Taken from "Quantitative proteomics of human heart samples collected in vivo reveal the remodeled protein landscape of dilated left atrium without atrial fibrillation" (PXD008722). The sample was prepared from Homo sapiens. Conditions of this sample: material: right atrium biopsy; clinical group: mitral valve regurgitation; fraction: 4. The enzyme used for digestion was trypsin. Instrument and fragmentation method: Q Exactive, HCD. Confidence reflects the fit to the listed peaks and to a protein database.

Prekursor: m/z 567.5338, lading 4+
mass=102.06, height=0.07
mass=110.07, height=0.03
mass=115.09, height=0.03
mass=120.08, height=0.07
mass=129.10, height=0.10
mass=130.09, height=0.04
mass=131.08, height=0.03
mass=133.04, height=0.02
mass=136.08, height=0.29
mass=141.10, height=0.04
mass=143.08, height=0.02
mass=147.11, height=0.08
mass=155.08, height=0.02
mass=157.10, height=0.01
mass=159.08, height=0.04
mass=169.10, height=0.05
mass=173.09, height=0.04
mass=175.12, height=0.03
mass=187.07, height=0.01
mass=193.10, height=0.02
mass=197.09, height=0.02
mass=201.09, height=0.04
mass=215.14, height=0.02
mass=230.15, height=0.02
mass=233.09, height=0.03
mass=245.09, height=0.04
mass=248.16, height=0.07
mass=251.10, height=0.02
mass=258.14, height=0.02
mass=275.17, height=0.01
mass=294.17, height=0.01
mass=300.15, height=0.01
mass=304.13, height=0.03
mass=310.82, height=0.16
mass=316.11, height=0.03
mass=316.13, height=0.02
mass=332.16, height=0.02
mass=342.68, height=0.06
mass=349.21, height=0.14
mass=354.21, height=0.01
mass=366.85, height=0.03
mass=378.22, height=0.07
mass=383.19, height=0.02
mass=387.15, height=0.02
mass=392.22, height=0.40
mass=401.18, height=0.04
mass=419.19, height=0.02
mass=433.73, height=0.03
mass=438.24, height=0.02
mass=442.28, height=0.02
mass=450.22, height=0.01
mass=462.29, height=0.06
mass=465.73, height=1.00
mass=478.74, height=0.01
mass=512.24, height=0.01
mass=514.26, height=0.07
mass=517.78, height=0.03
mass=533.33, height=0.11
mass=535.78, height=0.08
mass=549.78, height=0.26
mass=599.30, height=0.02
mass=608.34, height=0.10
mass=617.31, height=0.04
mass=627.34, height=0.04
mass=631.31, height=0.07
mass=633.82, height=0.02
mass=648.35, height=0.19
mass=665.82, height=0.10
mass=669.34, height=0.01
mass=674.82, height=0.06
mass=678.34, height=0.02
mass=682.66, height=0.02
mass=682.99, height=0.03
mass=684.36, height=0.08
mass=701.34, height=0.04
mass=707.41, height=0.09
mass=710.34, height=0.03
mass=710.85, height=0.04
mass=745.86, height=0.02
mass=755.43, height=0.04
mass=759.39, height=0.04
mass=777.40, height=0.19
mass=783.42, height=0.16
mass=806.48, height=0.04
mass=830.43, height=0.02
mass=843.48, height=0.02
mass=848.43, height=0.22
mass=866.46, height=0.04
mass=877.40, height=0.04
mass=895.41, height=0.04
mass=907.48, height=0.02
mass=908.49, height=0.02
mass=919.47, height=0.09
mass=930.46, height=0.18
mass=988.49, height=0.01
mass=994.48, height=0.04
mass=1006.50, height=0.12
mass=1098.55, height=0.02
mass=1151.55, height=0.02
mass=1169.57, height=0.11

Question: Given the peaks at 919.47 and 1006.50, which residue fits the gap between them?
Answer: Observed 87.03, residue mass 87.03, matched to serine (S).

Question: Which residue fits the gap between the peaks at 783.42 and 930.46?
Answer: Observed 147.04, residue mass 147.04, matched to methionine (M) with oxidation.

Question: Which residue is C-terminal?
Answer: Lysine (K).

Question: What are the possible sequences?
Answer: HRGYLGVM(+15.99)PAYSAAEDALTTK, 0.99

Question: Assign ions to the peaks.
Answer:
y1: 147.11
y2: 248.16
y3: 349.21
y4: 462.29
y5: 533.33
y6: 648.35
y7: 777.40
y8: 848.43
y9: 919.47
y10: 1006.50
y11: 1169.57
y13^2: 669.34
b2: 294.17
b5: 627.34
b6: 684.36
b6^2: 342.68
b7: 783.42
b7^2: 392.22
b8: 930.46
b8^2: 465.73
b8^3: 310.82
b10: 1098.55
b10^2: 549.78
b10^3: 366.85
b11^2: 631.31
b12^2: 674.82
b12^3: 450.22
b13^2: 710.34
b14^2: 745.86
y1-H2O: 129.10
y1-NH3: 130.09
y2-H2O: 230.15
y7-H2O: 759.39
y8-H2O: 830.43
y10-H2O: 988.49
y11-H2O: 1151.55
b8-CH4SO: 866.46
b12-H2O^2: 665.82
b13-H2O^2: 701.34
a7: 755.43
int AA-CO: 115.09
int SA-CO: 131.08
int PA-CO: 141.10
int AA: 143.08
int GV: 157.10
int SA: 159.08
int PA: 169.10
int AE-CO: 173.09
int DA: 187.07
int AE: 201.09
int LT: 215.14
int YS-H2O: 233.09
int M(+15.99)P: 245.09
int YS: 251.10
int DAL: 300.15
int GVM(+15.99): 304.13
int AED: 316.11
int M(+15.99)PA: 316.13
int PAY: 332.16
int AAED: 387.15
int PAYS: 419.19
imm E: 102.06
imm H: 110.07
imm Y: 136.08
b13^2 iso1: 710.85

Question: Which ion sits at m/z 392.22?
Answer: The signal at m/z 392.22 is annotated b7^2: the first 7 residues (HRGYLGV), charge 2+.

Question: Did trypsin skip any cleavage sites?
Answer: Count: 1. Location: after R2.